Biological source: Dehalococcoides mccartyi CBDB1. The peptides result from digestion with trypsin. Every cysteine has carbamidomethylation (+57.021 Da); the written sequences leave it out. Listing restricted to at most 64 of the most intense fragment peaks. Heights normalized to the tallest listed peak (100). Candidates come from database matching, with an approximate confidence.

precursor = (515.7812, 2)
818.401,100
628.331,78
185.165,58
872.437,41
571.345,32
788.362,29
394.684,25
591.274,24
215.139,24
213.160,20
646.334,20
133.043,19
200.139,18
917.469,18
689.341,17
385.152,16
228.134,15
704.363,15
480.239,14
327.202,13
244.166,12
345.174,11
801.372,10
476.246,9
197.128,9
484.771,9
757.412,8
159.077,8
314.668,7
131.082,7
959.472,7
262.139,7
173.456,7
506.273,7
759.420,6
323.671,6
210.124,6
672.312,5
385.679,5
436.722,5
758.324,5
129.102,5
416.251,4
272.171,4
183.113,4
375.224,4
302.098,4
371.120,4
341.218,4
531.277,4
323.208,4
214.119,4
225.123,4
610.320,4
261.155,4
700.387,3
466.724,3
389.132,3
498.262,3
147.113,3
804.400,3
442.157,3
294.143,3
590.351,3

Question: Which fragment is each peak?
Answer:
147.113: y1+
261.155: y2+
476.246: y4+
591.274: y5+
704.363: y6+
818.401: y7+
917.469: y8+
213.160: b2+
327.202: b3+
129.102: y1-H2O+
801.372: y7-NH3+
185.165: a2+

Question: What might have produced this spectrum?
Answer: IVNIDSQNK
Match probability: 99%
Also possible: none

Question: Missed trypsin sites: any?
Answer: The peptide contains none.